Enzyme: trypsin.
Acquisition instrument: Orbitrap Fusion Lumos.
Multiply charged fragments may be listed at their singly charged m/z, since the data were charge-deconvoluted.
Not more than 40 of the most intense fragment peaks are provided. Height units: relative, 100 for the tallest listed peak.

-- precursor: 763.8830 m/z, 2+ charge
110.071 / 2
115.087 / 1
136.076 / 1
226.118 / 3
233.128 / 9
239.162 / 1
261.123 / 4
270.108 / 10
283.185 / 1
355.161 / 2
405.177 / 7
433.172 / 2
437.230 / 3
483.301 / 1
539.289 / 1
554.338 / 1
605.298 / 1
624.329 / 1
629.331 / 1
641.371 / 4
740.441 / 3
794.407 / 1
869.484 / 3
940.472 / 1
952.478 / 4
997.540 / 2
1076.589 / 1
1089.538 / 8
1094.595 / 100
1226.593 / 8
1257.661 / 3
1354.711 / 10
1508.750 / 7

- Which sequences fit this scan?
  #1 GDPYPQEVSATVQK[+8.0142]	very high, 99%

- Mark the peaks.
  Y immonium: 136.08
internal PQ: 226.12
internal PY-CO: 233.13
internal PY: 261.12
b3: 270.11
y2: 283.19
internal PQE: 355.16
a4: 405.18
b4: 433.17
y4: 483.30
y10-NH3++: 539.29
y5: 554.34
y11++: 629.33
y6: 641.37
y7: 740.44
y8: 869.48
y9: 997.54
y10-H2O: 1076.59
y10: 1094.60
y11: 1257.66
y12: 1354.71